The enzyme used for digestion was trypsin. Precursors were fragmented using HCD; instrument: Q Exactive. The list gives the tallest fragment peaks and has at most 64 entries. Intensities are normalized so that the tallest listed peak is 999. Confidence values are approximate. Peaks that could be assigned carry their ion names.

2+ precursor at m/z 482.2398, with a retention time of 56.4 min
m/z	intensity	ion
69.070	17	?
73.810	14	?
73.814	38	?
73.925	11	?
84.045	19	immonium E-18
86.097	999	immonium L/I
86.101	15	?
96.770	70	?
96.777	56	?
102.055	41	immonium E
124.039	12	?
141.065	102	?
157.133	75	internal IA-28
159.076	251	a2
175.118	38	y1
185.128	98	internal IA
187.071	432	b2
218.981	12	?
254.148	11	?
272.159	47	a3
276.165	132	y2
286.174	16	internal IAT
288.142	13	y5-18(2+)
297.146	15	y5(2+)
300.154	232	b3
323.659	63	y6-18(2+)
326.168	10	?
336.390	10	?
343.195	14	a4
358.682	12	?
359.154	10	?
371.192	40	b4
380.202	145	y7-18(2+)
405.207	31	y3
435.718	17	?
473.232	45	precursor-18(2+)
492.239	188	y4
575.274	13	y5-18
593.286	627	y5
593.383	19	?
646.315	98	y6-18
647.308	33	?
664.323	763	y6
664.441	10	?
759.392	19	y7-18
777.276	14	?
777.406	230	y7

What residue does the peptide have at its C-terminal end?
R, that is, arginine.

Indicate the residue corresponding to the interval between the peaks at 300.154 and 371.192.
Observed 71.038, residue mass 71.037, matched to alanine (A).

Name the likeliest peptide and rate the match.
  GEIATSETR - 99%

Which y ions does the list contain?
y1, y2, y3, y4, y5, y6 and y7.